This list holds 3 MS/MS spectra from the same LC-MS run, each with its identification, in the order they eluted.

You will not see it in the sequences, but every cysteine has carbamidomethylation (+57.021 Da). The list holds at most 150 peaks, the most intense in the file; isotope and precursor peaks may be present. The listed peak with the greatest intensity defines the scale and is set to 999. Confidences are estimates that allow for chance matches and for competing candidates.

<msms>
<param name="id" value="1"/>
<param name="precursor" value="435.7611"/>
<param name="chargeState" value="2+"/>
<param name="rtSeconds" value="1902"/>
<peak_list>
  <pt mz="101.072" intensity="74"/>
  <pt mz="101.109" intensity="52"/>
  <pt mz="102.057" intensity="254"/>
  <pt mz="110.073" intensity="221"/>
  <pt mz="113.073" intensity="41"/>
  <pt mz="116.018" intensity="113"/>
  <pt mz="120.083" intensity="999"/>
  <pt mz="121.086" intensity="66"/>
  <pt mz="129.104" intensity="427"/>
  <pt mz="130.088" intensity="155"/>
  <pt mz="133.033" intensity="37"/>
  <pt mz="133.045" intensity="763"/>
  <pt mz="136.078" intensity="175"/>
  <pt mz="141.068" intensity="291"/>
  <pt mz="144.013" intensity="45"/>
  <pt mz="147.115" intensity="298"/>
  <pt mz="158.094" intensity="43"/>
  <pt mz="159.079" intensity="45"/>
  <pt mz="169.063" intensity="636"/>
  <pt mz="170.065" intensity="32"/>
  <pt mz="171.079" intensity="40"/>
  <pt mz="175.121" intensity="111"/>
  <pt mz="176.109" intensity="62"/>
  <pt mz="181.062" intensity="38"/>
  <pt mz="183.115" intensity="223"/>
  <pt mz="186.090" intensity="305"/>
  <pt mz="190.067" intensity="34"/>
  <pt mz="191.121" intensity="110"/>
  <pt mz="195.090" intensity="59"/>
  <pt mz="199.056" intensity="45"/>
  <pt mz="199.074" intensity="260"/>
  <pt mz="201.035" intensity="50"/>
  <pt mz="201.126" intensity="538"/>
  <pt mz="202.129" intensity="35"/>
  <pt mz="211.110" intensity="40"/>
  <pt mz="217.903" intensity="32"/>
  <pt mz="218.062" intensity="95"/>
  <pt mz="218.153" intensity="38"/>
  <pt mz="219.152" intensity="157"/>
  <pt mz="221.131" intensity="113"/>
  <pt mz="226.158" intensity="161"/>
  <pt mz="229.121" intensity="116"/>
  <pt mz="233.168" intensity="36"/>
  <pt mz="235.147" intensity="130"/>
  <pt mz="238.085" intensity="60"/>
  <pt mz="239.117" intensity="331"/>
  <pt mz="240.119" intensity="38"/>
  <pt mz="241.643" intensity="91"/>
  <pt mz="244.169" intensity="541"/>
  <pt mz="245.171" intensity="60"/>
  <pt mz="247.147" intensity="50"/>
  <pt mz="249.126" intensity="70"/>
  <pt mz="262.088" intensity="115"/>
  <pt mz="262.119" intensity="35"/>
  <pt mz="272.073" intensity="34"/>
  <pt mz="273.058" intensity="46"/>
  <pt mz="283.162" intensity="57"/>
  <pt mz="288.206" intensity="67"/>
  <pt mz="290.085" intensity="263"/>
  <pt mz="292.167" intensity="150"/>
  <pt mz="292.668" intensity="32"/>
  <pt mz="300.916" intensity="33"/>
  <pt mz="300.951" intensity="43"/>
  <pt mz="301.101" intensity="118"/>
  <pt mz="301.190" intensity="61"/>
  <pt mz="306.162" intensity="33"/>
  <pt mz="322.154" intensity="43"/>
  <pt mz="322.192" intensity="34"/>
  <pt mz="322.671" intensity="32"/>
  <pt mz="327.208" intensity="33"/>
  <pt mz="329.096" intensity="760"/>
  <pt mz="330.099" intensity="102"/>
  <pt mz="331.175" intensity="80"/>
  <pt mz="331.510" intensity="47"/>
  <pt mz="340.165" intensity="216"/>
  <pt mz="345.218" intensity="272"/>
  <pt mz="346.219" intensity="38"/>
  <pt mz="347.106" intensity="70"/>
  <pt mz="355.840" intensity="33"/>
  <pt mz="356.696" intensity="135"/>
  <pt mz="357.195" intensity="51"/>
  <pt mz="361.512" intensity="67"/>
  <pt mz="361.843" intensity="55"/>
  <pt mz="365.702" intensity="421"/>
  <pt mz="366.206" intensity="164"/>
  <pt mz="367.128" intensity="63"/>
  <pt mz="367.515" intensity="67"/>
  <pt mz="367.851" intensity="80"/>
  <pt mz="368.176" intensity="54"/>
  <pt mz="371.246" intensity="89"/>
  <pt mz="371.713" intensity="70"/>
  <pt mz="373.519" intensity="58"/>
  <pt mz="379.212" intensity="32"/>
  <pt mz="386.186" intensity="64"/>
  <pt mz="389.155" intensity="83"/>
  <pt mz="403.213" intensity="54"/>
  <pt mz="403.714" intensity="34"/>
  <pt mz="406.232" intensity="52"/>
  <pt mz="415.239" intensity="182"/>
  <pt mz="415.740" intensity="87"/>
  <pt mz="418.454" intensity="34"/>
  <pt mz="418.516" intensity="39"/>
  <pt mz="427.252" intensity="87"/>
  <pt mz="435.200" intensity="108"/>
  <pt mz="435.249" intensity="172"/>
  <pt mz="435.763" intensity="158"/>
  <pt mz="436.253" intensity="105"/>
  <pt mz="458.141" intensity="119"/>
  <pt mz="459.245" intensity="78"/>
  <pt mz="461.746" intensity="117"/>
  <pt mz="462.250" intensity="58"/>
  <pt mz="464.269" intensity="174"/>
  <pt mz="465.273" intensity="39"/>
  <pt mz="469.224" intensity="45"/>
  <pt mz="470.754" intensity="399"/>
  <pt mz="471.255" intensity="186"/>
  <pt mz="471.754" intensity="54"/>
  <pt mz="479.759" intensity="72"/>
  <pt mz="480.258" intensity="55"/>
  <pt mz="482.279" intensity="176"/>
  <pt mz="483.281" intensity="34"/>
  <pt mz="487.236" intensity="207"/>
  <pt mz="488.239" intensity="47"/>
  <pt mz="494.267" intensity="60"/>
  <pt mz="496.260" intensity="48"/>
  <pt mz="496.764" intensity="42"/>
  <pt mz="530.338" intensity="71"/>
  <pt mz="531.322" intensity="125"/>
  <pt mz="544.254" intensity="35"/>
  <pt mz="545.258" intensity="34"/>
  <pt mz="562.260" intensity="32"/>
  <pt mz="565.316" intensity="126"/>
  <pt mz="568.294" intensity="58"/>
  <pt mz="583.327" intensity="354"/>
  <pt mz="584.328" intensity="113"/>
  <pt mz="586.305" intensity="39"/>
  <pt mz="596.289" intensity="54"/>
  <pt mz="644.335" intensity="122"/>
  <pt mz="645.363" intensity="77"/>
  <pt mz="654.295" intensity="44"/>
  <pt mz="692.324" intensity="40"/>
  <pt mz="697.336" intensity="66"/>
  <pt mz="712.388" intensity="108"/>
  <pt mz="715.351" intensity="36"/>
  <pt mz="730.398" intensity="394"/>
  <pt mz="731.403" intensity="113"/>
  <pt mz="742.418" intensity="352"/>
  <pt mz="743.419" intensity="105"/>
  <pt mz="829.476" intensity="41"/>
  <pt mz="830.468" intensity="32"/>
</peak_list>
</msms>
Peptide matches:
* KPDIELR, probability 90%
Calculated mass: 869.4971 Da | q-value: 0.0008 | Protein match: Probable tRNA sulfurtransferase (thiI, A0AAW8R8J1) | Taxon: Carnobacterium divergens
Fragment matches: y1 (175.121) | y2 (288.206) | y4 (530.338) | y5 (645.363) | y6 (742.418) | y6²⁺ (371.713) | b2 (226.158) | y1-NH3 (158.094) | a1 (101.109) | precursor-NH3²⁺ (427.252) | precursor²⁺ (435.763) | immonium E (102.057) | y6 iso1 (743.419)

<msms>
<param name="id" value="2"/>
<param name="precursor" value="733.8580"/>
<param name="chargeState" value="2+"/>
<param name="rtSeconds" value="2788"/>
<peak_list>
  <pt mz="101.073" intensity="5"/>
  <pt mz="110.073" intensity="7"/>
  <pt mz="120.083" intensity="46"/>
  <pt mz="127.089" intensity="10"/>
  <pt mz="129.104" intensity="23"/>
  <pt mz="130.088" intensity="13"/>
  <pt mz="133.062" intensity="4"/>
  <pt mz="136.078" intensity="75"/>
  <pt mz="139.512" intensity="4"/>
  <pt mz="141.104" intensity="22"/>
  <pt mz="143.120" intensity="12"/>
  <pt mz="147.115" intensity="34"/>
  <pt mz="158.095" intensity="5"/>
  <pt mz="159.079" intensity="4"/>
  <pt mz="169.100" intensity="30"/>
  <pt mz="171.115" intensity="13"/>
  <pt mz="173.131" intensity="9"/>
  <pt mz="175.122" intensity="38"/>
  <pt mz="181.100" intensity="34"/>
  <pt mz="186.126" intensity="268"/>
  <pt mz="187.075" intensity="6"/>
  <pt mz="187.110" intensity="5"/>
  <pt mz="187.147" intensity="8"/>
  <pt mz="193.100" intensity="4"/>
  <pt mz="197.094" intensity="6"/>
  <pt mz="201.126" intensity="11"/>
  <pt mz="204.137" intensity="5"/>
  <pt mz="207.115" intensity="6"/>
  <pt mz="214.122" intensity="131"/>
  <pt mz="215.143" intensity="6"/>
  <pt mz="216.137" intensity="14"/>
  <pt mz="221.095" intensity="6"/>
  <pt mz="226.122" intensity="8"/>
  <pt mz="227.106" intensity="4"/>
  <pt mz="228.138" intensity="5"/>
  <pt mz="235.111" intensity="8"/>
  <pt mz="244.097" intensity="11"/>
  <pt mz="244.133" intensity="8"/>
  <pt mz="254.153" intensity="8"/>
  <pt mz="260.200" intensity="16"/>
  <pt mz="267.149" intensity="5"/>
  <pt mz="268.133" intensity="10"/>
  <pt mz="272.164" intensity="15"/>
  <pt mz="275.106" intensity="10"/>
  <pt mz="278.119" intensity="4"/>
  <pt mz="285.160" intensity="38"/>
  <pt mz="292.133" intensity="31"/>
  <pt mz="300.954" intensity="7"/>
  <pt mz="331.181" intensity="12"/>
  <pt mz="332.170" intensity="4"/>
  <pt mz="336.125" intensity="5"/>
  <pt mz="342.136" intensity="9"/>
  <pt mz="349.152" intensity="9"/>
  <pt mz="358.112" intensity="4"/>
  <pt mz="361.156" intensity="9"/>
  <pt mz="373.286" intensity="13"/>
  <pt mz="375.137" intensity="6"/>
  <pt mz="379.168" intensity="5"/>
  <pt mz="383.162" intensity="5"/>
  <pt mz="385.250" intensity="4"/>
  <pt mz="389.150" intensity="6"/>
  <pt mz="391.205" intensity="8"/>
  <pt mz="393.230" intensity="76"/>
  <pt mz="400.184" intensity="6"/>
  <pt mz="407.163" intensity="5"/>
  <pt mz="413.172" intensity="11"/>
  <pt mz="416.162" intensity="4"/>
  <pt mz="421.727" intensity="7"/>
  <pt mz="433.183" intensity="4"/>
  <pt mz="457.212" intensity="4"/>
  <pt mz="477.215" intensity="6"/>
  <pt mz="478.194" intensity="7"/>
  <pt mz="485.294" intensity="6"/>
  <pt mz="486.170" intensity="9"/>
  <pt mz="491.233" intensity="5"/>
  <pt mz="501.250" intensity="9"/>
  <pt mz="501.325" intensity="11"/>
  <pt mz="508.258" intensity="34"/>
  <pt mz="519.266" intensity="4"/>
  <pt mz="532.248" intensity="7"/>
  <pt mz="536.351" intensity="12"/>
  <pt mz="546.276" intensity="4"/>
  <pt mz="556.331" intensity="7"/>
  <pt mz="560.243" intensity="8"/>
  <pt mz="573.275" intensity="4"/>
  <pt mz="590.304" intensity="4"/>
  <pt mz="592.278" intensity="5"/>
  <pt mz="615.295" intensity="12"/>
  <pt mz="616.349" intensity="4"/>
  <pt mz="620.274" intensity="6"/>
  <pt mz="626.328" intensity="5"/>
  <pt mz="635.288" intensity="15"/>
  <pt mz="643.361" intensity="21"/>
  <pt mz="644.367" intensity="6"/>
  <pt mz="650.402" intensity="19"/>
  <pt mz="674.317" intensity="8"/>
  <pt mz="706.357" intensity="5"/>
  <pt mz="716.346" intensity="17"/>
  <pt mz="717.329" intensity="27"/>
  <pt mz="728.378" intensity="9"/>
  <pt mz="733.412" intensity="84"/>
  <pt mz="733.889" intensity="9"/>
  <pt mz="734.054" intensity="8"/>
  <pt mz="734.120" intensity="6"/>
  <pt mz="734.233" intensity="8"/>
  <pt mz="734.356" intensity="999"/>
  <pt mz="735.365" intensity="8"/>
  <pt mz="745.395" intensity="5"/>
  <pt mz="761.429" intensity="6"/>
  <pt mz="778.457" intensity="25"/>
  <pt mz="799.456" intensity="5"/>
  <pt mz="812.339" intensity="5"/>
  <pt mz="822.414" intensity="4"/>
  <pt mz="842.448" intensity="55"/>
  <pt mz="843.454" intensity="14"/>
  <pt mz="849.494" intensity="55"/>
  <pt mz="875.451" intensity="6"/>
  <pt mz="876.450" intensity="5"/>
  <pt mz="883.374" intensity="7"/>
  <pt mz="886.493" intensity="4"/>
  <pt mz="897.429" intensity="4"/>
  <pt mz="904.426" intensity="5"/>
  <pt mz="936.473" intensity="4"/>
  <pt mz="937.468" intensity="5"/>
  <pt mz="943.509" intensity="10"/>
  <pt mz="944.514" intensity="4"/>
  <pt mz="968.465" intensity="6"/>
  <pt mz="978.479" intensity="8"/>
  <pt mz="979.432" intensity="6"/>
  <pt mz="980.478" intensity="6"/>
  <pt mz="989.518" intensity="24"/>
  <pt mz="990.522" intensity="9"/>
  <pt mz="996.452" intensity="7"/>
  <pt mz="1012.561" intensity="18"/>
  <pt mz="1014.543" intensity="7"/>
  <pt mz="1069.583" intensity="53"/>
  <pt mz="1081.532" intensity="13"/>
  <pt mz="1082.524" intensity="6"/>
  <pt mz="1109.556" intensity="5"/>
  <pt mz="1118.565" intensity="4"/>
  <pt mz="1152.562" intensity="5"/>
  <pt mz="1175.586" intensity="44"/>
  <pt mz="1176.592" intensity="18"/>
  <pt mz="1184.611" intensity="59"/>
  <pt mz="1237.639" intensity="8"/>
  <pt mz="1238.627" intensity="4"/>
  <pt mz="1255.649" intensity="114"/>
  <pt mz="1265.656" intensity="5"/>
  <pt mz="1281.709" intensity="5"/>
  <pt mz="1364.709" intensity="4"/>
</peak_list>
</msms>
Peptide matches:
* YQGEFPEDINVR, probability 99%
Calculated mass: 1465.6838 Da | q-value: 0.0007
Fragment matches: y1 (175.122) | y4 (501.325) | y5 (616.349) | y6 (745.395) | y7 (842.448) | y7²⁺ (421.727) | y8 (989.518) | y9 (1118.565) | y10 (1175.586) | b2 (292.133) | b3 (349.152) | b4 (478.194) | y1-NH3 (158.095) | b2-NH3 (275.106) | immonium Q (101.073) | immonium F (120.083) | immonium Y (136.078) | y7 iso1 (843.454) | y8 iso1 (990.522) | y10 iso1 (1176.592)
Likely also present: FGGGNILMKPAVAGSGVSAGGPVR/3 at m/z 733.74, with b6 (546.276) | y6 (556.331) | y7 (643.361) | y9 (799.456) | y11 (943.509) | y12 (1014.543) | y15 (1281.709)

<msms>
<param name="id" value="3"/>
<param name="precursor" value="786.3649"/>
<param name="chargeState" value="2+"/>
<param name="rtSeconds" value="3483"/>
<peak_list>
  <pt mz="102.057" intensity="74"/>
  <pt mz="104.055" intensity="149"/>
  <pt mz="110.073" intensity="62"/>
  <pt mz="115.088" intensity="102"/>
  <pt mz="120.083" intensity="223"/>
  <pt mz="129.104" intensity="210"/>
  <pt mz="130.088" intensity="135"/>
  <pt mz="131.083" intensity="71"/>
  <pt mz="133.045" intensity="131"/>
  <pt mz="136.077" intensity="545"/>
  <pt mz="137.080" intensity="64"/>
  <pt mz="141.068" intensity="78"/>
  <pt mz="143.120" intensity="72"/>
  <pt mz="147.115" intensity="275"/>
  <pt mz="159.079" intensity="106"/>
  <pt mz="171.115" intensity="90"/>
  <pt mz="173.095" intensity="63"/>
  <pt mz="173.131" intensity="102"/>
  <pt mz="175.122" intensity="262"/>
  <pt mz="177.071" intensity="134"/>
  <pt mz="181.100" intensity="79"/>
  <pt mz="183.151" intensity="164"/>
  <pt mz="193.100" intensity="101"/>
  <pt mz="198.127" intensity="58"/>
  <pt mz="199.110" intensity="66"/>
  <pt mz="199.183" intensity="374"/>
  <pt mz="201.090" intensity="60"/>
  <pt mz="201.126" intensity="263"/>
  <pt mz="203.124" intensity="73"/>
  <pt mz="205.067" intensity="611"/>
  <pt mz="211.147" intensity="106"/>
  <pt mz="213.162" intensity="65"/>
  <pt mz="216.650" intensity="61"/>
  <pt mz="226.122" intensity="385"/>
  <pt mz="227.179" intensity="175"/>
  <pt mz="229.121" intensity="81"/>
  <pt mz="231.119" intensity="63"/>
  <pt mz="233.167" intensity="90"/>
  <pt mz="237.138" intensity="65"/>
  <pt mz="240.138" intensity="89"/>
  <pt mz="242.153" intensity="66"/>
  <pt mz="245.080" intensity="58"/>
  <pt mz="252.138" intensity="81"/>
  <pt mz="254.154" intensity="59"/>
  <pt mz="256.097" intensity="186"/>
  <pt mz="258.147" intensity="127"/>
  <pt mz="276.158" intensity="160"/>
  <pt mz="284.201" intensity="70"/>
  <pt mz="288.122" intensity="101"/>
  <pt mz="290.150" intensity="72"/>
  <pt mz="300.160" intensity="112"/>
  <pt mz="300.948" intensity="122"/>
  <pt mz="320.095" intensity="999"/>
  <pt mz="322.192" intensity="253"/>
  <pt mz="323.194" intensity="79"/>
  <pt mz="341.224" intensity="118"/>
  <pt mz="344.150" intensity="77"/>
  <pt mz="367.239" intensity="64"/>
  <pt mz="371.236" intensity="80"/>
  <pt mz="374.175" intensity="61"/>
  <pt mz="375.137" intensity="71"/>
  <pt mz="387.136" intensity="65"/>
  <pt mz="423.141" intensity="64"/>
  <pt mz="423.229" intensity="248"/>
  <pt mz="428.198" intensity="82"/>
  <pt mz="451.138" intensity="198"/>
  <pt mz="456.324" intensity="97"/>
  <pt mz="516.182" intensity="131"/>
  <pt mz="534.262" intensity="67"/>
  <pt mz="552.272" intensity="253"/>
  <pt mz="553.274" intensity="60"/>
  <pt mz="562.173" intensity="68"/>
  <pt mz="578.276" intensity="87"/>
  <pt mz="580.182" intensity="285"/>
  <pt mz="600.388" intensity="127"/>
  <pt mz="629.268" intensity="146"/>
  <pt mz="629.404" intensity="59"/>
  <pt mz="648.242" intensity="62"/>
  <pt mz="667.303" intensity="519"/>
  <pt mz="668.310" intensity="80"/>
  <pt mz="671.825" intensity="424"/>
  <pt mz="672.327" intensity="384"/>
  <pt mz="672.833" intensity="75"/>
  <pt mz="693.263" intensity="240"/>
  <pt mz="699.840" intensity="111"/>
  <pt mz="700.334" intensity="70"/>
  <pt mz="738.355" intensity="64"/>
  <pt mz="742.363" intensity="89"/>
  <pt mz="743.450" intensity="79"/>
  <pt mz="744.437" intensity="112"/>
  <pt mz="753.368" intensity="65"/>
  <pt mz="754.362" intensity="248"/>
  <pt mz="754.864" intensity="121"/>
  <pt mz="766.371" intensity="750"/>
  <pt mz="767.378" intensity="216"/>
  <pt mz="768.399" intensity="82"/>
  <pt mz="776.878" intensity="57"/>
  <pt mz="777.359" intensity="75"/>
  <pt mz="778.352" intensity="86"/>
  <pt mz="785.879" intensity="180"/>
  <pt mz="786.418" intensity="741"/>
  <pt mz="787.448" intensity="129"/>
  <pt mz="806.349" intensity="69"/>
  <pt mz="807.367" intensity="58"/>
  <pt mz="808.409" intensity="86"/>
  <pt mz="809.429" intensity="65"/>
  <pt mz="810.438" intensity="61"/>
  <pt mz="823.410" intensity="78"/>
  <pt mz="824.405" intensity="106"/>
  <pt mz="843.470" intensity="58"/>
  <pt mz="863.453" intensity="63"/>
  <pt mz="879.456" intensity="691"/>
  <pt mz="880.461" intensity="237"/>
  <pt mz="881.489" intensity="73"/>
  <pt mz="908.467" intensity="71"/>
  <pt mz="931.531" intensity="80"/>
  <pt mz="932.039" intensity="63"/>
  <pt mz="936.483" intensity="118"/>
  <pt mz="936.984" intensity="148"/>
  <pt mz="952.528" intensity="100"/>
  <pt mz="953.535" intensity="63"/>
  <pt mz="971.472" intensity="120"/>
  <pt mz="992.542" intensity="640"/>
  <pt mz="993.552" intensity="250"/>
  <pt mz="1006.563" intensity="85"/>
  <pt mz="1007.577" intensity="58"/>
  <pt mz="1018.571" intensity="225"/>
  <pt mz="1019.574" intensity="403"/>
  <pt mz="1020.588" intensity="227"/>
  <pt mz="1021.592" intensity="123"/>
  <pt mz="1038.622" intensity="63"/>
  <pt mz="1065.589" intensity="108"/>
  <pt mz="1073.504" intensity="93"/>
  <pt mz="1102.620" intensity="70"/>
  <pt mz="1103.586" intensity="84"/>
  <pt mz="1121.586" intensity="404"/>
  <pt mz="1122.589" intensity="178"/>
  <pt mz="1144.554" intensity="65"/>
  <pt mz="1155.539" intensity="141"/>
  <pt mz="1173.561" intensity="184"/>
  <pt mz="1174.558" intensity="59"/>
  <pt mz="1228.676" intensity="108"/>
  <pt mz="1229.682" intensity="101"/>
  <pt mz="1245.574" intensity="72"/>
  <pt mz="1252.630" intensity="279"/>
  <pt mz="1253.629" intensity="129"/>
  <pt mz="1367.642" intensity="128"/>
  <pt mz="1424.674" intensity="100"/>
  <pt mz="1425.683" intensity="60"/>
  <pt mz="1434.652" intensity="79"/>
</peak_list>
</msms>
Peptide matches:
* M[Oxidation]GDMELIVDEFEK, probability 99%
Calculated mass: 1570.6895 Da | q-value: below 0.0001 | Protein match: ATP synthase subunit delta (atpH, A0A2R7ZYI1) | Taxon: Carnobacterium divergens
Fragment matches: y1 (147.115) | y2 (276.158) | y3 (423.229) | y4 (552.272) | y5 (667.303) | y6 (766.371) | y7 (879.456) | y8 (992.542) | y9 (1121.586) | y10 (1252.630) | y11 (1367.642) | y12 (1424.674) | b2 (205.067) | b3 (320.095) | b4 (451.138) | b5 (580.182) | b6 (693.263) | b7 (806.349) | y1-H2O (129.104) | y1-NH3 (130.088) | y2-H2O (258.147) | y4-H2O (534.262) | y9-H2O (1103.586) | b2-CH4SO (141.068) | b3-CH4SO (256.097) | b4-CH4SO (387.136) | b5-CH4SO (516.182) | b5-H2O (562.173) | b6-CH4SO (629.268) | a2 (177.071) | a4 (423.141) | a7 (778.352) | precursor-CH4SO²⁺ (754.362) | precursor-H2O²⁺ (777.359) | internal LI-CO (199.183) | internal IV (213.162) | internal LI (227.179) | internal DE (245.080) | internal VDE (344.150) | immonium E (102.057) | immonium M (104.055) | immonium F (120.083) | y4 iso1 (553.274) | y5 iso1 (668.310) | precursor-CH4SO²⁺ iso1 (754.864) | y6 iso1 (767.378) | y7 iso1 (880.461) | y8 iso1 (993.552) | y9 iso1 (1122.589) | y10 iso1 (1253.629) | y12 iso1 (1425.683)

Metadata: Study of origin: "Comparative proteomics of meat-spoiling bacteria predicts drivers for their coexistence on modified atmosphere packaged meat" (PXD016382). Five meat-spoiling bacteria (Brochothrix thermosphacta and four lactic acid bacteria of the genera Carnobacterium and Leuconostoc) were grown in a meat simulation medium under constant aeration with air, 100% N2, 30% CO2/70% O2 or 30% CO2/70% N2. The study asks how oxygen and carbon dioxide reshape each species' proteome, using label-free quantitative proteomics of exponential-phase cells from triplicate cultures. Sample details: material: bacterial cells; medium: meat simulation medium; time: exponential growth phase. Digestion enzyme: trypsin. Acquired on Q Exactive HF-X with HCD.